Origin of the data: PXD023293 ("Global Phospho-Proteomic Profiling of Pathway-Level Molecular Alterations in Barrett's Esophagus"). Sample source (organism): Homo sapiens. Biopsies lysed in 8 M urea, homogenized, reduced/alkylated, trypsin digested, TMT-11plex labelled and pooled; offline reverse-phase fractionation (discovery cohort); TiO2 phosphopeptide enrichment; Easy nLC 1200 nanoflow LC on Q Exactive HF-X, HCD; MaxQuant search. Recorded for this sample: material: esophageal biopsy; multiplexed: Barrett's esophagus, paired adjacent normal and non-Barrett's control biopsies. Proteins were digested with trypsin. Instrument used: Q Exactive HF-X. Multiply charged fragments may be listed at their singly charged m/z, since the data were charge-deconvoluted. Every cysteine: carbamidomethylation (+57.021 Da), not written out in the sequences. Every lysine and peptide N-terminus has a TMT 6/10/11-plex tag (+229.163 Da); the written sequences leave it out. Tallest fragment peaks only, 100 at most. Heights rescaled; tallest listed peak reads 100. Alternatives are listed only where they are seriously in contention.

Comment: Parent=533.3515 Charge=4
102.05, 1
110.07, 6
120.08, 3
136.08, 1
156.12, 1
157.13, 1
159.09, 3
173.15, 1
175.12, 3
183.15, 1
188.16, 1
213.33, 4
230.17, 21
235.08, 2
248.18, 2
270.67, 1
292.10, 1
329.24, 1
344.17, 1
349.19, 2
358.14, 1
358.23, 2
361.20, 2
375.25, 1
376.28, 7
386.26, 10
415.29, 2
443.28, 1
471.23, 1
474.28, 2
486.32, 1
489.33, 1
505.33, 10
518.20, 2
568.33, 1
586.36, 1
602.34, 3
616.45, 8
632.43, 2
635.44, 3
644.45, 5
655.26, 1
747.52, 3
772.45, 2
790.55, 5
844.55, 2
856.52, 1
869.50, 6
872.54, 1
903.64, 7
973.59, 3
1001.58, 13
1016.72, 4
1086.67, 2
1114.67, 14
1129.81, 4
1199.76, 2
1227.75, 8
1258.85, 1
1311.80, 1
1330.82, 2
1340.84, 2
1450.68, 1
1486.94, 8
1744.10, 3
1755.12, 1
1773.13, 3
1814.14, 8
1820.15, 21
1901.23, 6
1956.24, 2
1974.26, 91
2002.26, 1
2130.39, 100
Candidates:
- GKPMELIIGKK (confidence 0.99)
Mods: only the fixed ones | Formula: C87[13C]16H180N18[15N]4O22S | Calculated mass: 2129.3781 Da | Precursor mass error: -0.6 ppm | Cleavages seen: 7 of 10 | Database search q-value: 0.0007 | From protein: AH receptor-interacting protein (AIP, O00170)
Fragment ions: Imm-E = 102.05; intact tag = 230.17; y1+ = 376.28; a2+ = 616.45; b2+ = 644.45; y3+ = 790.55; a4+ = 844.55; b4+ = 872.54; y4+ = 903.64; a5+ = 973.59; b5+ = 1001.58; y5+ = 1016.72; a6+ = 1086.67; b6+ = 1114.67; y6+ = 1129.81; a7+ = 1199.76; b7+ = 1227.75; y7+ = 1258.85; b8+ = 1340.84; y9+ = 1486.94; b10+ = 1755.12; p+ = 2130.39